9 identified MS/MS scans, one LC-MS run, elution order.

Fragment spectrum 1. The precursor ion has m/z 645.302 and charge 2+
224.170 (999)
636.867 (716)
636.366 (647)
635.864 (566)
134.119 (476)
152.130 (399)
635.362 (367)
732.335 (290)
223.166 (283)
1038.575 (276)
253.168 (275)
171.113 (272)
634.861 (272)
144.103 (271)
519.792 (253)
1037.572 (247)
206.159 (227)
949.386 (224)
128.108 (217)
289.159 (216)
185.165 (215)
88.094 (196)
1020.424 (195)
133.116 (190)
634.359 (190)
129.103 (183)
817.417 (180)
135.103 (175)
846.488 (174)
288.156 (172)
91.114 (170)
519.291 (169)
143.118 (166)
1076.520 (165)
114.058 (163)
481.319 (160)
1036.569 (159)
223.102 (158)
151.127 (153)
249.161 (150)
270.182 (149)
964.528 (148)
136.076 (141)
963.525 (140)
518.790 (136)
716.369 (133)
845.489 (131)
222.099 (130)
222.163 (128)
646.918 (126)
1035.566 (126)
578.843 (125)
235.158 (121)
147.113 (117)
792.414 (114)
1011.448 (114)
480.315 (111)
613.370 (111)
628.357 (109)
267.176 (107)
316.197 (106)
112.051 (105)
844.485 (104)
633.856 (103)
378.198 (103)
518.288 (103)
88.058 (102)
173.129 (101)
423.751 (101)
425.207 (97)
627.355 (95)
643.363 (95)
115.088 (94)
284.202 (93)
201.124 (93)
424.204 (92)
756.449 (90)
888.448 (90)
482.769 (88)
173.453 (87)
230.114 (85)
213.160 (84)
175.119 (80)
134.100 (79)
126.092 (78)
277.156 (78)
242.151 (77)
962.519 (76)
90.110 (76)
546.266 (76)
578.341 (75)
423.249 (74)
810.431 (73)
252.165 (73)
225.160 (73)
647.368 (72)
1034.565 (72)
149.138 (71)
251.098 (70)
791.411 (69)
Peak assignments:
y1 +K: 147.113
y6: 732.335
y8 +GC[Carbamidomethyl]: 949.386
y9 +A: 1020.424
b2 +VA: 171.113
b3 +V: 270.182
y1-H2O: 129.103
a2: 143.118
First choice: VAVAGC[Carbamidomethyl]PNDC[Carbamidomethyl]VK
Assignment confidence: 90%
Bonds covered: 5 of 11
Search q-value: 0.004

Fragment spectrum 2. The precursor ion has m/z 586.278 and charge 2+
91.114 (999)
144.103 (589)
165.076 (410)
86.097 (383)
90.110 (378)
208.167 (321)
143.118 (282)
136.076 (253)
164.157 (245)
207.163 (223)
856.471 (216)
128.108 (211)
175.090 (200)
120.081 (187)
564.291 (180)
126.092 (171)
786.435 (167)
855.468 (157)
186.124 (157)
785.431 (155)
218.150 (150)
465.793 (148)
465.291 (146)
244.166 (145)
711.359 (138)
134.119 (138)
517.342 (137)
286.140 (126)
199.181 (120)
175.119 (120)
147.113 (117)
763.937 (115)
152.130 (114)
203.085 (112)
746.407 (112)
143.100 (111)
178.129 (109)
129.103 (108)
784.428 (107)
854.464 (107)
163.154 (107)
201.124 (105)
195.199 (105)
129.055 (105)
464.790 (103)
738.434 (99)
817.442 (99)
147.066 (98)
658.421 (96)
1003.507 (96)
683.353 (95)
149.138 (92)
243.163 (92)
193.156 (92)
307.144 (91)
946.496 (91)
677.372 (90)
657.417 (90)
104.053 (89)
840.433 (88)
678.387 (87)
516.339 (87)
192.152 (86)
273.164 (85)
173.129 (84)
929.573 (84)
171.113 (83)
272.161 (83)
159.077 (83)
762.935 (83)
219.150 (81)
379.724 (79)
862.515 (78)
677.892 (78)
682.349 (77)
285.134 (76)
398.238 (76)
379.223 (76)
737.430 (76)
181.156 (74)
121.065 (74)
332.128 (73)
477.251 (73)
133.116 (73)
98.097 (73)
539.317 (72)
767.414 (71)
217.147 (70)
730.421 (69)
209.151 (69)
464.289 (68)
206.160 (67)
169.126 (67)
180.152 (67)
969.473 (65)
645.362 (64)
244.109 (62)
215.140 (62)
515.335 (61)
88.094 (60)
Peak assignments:
y1 +K: 147.113
y2 +C[Carbamidomethyl]: 307.144
y4 +AV: 477.251
y6 +SL: 677.372
y7 +Y: 840.433
y8 +E: 969.473
b2 +MA: 203.085
b3 +E: 332.128
y1-H2O: 129.103
a2: 175.090
imm. L/I: 86.097
imm. M: 104.053
imm. Y: 136.076
First choice: MAEYSLAVC[Carbamidomethyl]K
Assignment confidence: 90%
Bonds covered: 6 of 9
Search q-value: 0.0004

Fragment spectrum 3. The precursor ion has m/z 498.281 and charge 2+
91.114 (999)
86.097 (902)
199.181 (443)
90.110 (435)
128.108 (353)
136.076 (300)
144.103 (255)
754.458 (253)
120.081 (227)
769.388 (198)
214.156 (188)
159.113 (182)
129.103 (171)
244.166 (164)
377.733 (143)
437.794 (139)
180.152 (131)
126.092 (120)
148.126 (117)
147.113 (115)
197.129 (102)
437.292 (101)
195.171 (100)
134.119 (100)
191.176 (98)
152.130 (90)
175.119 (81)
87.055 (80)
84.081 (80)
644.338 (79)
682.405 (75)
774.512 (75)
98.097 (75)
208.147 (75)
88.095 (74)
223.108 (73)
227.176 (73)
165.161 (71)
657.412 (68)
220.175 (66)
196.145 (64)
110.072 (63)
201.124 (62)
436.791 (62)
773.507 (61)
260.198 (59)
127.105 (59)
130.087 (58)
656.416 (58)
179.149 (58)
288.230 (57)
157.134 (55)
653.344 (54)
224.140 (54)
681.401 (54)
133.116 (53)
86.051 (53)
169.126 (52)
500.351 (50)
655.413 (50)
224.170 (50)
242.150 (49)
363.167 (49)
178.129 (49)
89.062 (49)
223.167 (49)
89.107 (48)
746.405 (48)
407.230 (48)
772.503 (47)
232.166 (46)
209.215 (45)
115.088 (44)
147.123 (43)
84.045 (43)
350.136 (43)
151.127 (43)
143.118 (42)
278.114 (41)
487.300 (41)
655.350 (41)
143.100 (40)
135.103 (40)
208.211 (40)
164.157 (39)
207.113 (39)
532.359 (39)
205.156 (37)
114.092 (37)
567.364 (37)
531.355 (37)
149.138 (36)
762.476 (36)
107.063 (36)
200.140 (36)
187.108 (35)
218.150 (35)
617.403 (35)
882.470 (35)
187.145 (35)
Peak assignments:
y1 +K: 147.113
y2 +P: 244.166
y3 +Y: 407.230
y5 +TF: 655.350
y6 +N: 769.388
y7 +I: 882.470
b2 +LI: 227.176
y1-H2O: 129.103
y1-NH3: 130.087
a2: 199.181
NTF internal: 363.167
imm. K-NH3: 84.081
imm. L/I: 86.097
imm. N: 87.055
imm. F: 120.081
imm. Y: 136.076
First choice: LINTFYPK
Assignment confidence: 99%
Bonds covered: 6 of 7
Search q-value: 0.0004

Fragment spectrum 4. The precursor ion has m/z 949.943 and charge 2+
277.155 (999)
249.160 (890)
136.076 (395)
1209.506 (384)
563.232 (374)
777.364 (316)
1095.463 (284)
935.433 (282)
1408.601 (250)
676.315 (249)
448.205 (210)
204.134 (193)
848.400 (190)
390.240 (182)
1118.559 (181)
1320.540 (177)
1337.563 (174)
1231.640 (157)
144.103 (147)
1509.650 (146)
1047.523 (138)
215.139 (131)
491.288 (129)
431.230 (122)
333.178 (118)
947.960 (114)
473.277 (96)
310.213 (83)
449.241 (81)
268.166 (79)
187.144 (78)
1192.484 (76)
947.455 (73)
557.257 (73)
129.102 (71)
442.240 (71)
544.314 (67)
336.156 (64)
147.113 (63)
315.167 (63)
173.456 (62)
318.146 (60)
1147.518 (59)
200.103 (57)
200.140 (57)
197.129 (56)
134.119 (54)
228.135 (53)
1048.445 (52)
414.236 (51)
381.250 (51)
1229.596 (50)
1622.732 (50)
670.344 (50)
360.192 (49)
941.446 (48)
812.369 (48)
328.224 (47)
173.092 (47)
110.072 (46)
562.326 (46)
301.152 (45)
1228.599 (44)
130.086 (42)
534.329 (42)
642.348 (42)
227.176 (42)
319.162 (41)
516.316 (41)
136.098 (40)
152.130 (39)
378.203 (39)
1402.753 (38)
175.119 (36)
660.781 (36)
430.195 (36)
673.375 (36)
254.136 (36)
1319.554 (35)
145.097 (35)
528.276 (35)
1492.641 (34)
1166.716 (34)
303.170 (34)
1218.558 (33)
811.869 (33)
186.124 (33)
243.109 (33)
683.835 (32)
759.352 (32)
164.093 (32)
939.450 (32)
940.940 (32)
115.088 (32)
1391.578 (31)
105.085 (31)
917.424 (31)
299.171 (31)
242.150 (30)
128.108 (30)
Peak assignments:
y1 +K: 147.113
y2 +G: 204.134
y3 +D: 319.162
y4 +E: 448.205
y5 +D: 563.232
y6 +L: 676.315
y7 +T: 777.364
y8 +A: 848.400
y9 +S: 935.433
y10 +C[Carbamidomethyl]: 1095.463
y11 +N: 1209.506
y12 +Q: 1337.563
y13 +A: 1408.601
y14 +T: 1509.650
y15 +L: 1622.732
y15^2+: 811.869
b2 +YL: 277.155
b3 +L: 390.240
b4 +T: 491.288
b5 +A: 562.326
y1-H2O: 129.102
y1-NH3: 130.086
y2-H2O: 186.124
y3-H2O: 301.152
y4-H2O: 430.195
y7-H2O: 759.352
y9-H2O: 917.424
y11-NH3: 1192.484
y12-H2O: 1319.554
y12-NH3: 1320.540
y13-NH3: 1391.578
b4-H2O: 473.277
b5-H2O: 544.314
a2: 249.160
a5: 534.329
p-H2O^2+: 940.940
TA-CO internal: 145.097
TA internal: 173.092
LT-CO internal: 187.144
LT-H2O internal: 197.129
AQ internal: 200.103
LT internal: 215.139
LL internal: 227.176
QN internal: 243.109
LLT-H2O internal: 310.213
LLT internal: 328.224
LTAQ internal: 414.236
imm. Y: 136.076
y15^2+ iso1: 812.369
p-H2O^2+ iso1: 941.446
First choice: YLLTAQNC[Carbamidomethyl]SATLDEDGK
Assignment confidence: 99%
Bonds covered: 15 of 16
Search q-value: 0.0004

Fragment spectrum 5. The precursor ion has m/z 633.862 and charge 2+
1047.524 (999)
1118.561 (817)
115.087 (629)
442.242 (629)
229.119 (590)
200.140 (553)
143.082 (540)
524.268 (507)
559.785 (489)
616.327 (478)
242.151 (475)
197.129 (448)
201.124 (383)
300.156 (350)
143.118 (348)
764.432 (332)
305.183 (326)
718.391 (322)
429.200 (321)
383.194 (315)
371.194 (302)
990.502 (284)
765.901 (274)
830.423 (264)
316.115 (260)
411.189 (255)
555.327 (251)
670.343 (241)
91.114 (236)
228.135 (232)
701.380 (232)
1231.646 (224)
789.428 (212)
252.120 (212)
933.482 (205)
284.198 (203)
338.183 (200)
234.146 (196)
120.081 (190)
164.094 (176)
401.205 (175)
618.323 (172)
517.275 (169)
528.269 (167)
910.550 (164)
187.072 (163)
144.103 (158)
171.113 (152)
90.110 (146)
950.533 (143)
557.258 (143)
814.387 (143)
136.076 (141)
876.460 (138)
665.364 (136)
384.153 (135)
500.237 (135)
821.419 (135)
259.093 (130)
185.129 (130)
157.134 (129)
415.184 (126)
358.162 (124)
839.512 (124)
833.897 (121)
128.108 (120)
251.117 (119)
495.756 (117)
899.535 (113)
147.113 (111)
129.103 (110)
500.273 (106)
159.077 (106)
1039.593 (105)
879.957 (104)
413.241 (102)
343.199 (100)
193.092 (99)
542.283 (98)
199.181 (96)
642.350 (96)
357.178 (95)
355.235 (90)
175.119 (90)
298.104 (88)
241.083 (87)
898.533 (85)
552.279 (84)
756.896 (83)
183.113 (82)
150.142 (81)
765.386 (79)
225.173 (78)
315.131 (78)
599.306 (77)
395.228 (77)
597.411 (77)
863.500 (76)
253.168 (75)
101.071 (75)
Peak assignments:
y1 +R: 175.119
y5: 597.411
y8 +GAN: 839.512
y9 +A: 910.550
y10 +E: 1039.593
b2 +NL: 228.135
b3 +E: 357.178
b4-NH3: 411.189
a2: 200.140
First choice: NLEAGANPIVLR
Assignment confidence: 90%
Bonds covered: 5 of 11
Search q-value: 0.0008
Apparently also in the isolation window: AAVEEGIIAGGGSAYIHASK (3+, m/z 634.33): b2 143.082, y1 147.113, y2 234.146, b3 242.151, y3 305.183, b4 371.194, y4 442.242, b5 500.237, y5 555.327, b6 557.258, b7 670.343, y6 718.391, y7 789.428, y8 876.460, y9 933.482, y10 990.502, y11 1047.524, y12 1118.561, y13 1231.646

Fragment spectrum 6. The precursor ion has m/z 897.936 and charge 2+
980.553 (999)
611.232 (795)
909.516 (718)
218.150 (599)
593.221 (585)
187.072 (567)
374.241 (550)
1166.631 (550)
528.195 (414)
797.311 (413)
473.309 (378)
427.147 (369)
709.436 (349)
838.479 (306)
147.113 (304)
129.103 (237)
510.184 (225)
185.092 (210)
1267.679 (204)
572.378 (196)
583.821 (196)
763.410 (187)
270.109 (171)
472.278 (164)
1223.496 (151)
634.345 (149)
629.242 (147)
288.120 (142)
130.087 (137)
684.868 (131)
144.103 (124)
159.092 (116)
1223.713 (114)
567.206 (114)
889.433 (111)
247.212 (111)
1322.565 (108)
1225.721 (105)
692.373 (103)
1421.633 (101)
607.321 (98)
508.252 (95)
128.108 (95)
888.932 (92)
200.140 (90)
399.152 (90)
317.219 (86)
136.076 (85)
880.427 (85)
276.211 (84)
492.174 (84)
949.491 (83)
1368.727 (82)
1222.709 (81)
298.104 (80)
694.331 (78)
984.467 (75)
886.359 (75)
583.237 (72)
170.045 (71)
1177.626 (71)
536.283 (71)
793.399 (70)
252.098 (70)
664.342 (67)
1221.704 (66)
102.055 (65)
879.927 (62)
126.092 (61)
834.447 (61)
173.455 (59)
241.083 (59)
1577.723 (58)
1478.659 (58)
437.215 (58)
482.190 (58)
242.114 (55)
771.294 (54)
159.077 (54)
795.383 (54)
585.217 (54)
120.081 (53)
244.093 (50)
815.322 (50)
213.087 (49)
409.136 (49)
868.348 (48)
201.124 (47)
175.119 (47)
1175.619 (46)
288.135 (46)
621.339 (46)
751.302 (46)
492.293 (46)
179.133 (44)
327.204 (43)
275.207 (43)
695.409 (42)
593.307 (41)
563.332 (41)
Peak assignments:
y1 +K: 147.113
y2 +A: 218.150
y3 +V: 317.219
y4 +G: 374.241
y5 +V: 473.309
y6 +V: 572.378
y7 +H: 709.436
y8 +E: 838.479
y9 +A: 909.516
y10 +A: 980.553
y11 +W: 1166.631
y11^2+: 583.821
y12 +T: 1267.679
y12^2+: 634.345
y13 +T: 1368.727
y13^2+: 684.868
b2 +[Gln->pyro-Glu]-QE: 241.083
b3 +G: 298.104
b4 +E: 427.147
b5 +T: 528.195
b6 +T: 629.242
b7 +W: 815.322
b8 +A: 886.359
b11 +AEH: 1223.496
b12 +V: 1322.565
b13 +V: 1421.633
b14 +G: 1478.659
b15 +V: 1577.723
y1-H2O: 129.103
y1-NH3: 130.087
y2-H2O: 200.140
y2-NH3: 201.124
b4-H2O: 409.136
b5-H2O: 510.184
b6-H2O: 611.232
b7-H2O: 797.311
b8-H2O: 868.348
a2: 213.087
a3: 270.109
a4: 399.152
p-H2O^2+: 888.932
p-NH3^2+: 889.433
EG-CO internal: 159.077
EG internal: 187.072
GET internal: 288.120
TW internal: 288.135
VGVA internal: 327.204
AEHV internal: 437.215
imm. E: 102.055
imm. W: 159.092
First choice: [Gln->pyro-Glu]-QEGETTWAAEHVVGVAK
Assignment confidence: 99%
Bonds covered: 15 of 16
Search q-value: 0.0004

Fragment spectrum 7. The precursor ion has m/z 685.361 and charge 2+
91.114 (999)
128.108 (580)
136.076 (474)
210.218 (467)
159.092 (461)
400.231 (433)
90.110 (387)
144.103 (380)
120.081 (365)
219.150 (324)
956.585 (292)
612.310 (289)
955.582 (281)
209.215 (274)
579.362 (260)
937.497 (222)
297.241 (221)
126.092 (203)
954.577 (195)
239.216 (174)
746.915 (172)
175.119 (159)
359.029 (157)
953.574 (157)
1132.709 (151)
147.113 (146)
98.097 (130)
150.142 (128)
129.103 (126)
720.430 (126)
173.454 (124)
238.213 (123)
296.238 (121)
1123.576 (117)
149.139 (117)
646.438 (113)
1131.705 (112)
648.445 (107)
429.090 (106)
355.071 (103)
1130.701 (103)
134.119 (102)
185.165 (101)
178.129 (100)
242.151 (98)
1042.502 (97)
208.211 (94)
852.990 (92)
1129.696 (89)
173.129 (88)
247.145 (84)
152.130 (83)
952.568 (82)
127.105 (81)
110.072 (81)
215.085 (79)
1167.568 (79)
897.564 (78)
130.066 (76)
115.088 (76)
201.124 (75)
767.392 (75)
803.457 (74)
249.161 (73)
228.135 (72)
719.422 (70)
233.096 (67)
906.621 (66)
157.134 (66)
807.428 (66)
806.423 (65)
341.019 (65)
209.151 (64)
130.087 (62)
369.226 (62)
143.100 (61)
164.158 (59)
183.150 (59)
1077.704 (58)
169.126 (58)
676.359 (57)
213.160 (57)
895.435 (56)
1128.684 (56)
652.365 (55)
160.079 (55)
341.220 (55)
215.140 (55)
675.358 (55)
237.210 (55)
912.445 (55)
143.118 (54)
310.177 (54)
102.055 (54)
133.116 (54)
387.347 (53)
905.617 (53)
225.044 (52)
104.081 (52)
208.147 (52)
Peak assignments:
y1 +K: 147.113
y2 +Y: 310.177
y6: 652.365
y7 +D: 767.392
y9 +GL: 937.497
y10 +W: 1123.576
b2 +VF: 247.145
y1-H2O: 129.103
y1-NH3: 130.087
a2: 219.150
p-H2O^2+: 676.359
imm. F: 120.081
imm. Y: 136.076
imm. W: 159.092
First choice: VFWGLDASLAYK
Assignment confidence: 99%
Bonds covered: 6 of 11
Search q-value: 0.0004

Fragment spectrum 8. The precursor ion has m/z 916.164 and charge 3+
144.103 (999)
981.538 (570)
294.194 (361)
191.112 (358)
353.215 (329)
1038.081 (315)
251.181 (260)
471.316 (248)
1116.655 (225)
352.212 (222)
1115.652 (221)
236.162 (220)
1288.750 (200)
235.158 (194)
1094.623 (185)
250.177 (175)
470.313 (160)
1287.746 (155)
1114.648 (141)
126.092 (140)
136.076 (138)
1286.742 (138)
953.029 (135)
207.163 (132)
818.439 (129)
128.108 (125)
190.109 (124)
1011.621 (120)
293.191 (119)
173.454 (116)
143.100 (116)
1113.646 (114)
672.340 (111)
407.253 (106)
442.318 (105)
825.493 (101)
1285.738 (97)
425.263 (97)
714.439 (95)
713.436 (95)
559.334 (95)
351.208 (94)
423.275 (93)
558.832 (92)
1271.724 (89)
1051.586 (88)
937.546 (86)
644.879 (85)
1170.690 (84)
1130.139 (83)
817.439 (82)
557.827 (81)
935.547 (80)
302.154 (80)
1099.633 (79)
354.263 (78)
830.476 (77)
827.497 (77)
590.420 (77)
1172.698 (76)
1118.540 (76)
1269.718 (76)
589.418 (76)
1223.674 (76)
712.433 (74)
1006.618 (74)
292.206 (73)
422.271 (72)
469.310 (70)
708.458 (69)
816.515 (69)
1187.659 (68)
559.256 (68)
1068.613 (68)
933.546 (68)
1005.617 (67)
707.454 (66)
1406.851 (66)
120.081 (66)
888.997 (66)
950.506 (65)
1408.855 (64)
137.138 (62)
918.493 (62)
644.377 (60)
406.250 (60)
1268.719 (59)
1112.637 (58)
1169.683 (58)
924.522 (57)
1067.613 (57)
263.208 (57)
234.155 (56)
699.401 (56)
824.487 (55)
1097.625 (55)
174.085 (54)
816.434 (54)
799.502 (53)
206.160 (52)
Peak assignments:
y16^2+: 888.997
y17^2+ +A: 924.522
y18^2+ +G: 953.029
y19^2+ +G: 981.538
y20^2+ +L: 1038.081
y21^2+ +L: 1094.623
y22^2+ +A: 1130.139
y23^2+ +D: 1187.659
b3 +MGI: 302.154
b6 +ADA: 559.256
b7 +L: 672.340
imm. Y: 136.076
First choice: MGIADALLGGATYSTADTVRPALQLIK
Assignment confidence: 90%
Bonds covered: 9 of 26
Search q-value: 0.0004

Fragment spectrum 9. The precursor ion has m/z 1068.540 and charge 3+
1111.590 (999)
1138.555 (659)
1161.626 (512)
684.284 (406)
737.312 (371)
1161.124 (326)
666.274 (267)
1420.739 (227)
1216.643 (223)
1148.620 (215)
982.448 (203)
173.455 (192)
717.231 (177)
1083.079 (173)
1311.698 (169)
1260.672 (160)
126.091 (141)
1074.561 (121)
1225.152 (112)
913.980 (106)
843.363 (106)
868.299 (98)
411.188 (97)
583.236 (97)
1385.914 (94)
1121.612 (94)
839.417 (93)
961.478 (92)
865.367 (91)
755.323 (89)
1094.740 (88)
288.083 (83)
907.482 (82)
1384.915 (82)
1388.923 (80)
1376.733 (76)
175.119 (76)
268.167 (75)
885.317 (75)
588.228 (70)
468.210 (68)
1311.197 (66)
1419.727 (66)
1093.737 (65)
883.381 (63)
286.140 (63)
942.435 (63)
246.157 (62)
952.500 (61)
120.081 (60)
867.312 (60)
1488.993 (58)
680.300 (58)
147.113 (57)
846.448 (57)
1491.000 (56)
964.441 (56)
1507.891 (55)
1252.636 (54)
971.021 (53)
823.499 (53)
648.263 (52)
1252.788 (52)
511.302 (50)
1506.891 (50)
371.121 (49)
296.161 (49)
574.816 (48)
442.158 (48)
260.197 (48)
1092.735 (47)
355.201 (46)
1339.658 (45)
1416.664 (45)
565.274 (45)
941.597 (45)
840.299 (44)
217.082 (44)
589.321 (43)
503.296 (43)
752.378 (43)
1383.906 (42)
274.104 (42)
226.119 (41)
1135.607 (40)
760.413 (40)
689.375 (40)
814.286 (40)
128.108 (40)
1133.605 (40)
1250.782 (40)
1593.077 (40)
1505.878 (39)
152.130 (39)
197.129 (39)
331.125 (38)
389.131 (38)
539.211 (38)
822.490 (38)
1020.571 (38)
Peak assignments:
y1 +K: 147.113
y2 +L: 260.197
y5 +AEE: 589.321
y6 +Y: 752.378
y7 +S: 839.417
y8 +I: 952.500
y10 +PV: 1148.620
y10^2+: 574.816
y12 +DL: 1376.733
y16^2+: 913.980
y19^2+ +PQI: 1083.079
y20^2+ +G: 1111.590
y21^2+ +V: 1161.124
y22^2+ +Q: 1225.152
y23^2+ +A: 1260.672
y24^2+ +T: 1311.197
b3 +[Gln->pyro-Glu]-QAI: 296.161
b4 +D: 411.188
b5 +G: 468.210
b6 +D: 583.236
b7 +T: 684.284
b8 +A: 755.323
b9 +Q: 883.381
b10 +V: 982.448
y19-NH3^2+: 1074.561
y22-NH3^2+: 1216.643
b7-H2O: 666.274
b8-H2O: 737.312
b9-H2O: 865.367
b10-H2O: 964.441
a3: 268.167
PV internal: 197.129
DT internal: 217.082
PQ internal: 226.119
GDT internal: 274.104
IDG internal: 286.140
DGD internal: 288.083
DGDT internal: 389.131
y21^2+ iso1: 1161.626
y24^2+ iso1: 1311.698
First choice: [Gln->pyro-Glu]-QAIDGDTAQVGPQIAEHLDLPVISYAEELK
Assignment confidence: 99%
Bonds covered: 18 of 29
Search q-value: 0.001

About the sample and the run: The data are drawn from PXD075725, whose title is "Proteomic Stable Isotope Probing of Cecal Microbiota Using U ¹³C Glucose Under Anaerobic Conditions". Proteins extracted from anaerobic cultures, FASP trypsin digestion (30 kDa filters), desalted; 1 µg peptides on XSelect CSH C18 nanoLC, 90 min gradient, Orbitrap Fusion DDA, HCD MS2 at 30,000 resolution, 5 m/z isolation window. Sample conditions: organism: mouse cecal microbiota; treatment: 100% U-13C glucose labelling; medium: deoxygenated M9 medium with 0.3 g/L sodium thioglycolate; setting: anaerobic incubation. Proteins were subjected to digestion with trypsin. Tandem mass spectra were obtained on Orbitrap Fusion Lumos by means of HCD fragmentation.